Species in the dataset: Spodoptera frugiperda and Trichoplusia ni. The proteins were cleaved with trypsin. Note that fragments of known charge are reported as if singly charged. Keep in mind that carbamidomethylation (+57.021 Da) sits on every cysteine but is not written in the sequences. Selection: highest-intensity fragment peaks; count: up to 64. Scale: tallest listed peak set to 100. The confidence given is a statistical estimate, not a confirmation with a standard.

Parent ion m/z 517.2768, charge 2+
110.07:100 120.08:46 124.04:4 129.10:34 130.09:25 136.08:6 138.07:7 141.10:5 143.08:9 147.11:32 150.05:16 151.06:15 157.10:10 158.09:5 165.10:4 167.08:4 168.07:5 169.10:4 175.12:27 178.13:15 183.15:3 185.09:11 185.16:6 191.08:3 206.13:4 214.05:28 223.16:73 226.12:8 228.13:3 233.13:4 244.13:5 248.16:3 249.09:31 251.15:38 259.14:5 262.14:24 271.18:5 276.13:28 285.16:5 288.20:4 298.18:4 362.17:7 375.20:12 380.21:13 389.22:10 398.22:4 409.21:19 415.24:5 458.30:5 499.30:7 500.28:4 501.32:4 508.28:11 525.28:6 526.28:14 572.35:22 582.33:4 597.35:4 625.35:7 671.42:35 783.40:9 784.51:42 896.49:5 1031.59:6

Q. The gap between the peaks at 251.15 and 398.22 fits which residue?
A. Between the peaks lies a gap of 147.07, matching phenylalanine (F), for which the residue mass is 147.07.

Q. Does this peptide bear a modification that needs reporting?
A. None to report.

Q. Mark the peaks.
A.
H immonium: 110.07
F immonium: 120.08
y_1-H2O: 129.10
y_1-NH3: 130.09
y_1: 147.11
a_2: 223.16
internal-QV: 228.13
y_2-H2O: 244.13
b_2: 251.15
y_2: 262.14
internal-FQ: 276.13
internal-VFD: 362.17
internal-FQV: 375.20
b_3-H2O: 380.21
internal-IFQ: 389.22
b_3: 398.22
y_3: 409.21
y_4: 508.28
b_4: 526.28
a_5: 597.35
b_5: 625.35
y_6: 783.40
y_7: 896.49

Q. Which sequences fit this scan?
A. HIFQVFDK
Est. probability: 0.99

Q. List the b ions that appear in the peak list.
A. b2, b3, b4 and b5.

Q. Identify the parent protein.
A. nicotinamidase (LOC118278164, A0A9R0DZT4, Spodoptera frugiperda), residues 84 to 91 (shared; other genes: 2).

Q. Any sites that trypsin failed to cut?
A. None.

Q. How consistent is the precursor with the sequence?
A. We calculate m/z 517.2769, so the error is -0.2 ppm.